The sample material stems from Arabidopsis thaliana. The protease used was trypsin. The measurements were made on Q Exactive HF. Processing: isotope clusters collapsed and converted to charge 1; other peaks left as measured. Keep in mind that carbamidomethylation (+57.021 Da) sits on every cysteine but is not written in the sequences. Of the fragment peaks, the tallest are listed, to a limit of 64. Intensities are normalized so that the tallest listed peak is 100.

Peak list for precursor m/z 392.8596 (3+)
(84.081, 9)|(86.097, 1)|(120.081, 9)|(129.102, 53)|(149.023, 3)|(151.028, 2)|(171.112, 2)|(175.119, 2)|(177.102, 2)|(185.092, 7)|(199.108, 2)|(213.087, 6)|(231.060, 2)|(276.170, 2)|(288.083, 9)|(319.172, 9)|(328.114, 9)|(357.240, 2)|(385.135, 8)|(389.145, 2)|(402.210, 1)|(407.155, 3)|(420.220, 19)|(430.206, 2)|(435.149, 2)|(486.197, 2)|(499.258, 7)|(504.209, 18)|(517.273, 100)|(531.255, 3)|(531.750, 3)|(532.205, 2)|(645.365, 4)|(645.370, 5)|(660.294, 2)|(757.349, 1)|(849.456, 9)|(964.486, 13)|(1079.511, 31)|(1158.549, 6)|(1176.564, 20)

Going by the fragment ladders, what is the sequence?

Neutral precursor mass: 1175.557 Da, from m/z 392.8596 at charge 3+.

y ions, from the C-terminus, starting at water plus a proton (19.018):
y1 175.119: +156.101 = R
y3 319.172: +144.053 = a gap consistent with G + S
y4 420.220: +101.048 = T
y5 517.273: +97.053 = P
y6 645.370: +128.097 = K
y8 849.456: +204.086 = a gap consistent with F + G
y9 964.486: +115.030 = D
y10 1079.511: +115.025 = D
What is left from the last y ion to MH+: 97.05 = P

Reading from the N-terminal end, the b series starts at a proton (1.007):
b2 213.087: +212.080 = a gap consistent with D + P
b3 328.114: +115.027 = D
b4 385.135: +57.021 = G
b5 532.205: +147.070 = F
b6 660.294: +128.089 = K
b7 757.349: +97.055 = P

That gives PDDGFKPT(144.053 Da)R; these steps do not settle the rest.

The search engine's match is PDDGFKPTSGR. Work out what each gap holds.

Gap 144.053 -> SG (144.053)
The whole peptide comes to 1175.557 Da, against 1175.557 measured.

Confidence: high, 99%
What each peak is: imm. K-NH3 84.081 | imm. F 120.081 | int(PT-CO) 171.112 | y1 175.119 | a2 185.092 | int(PT) 199.108 | b2 213.087 | int(DD) 231.060 | int(FK) 276.170 | int(DDG) 288.083 | y3 319.172 | b3 328.114 | b4 385.135 | y4-H2O 402.210 | y4 420.220 | int(DDGF) 435.149 | y5-H2O 499.258 | a5 504.209 | y5 517.273 | y10-H2O²⁺ 531.255 | y10-NH3²⁺ 531.750 | b5 532.205 | y6 645.370 | b6 660.294 | b7 757.349 | y8 849.456 | y9 964.486 | y10 1079.511 | precursor 1176.564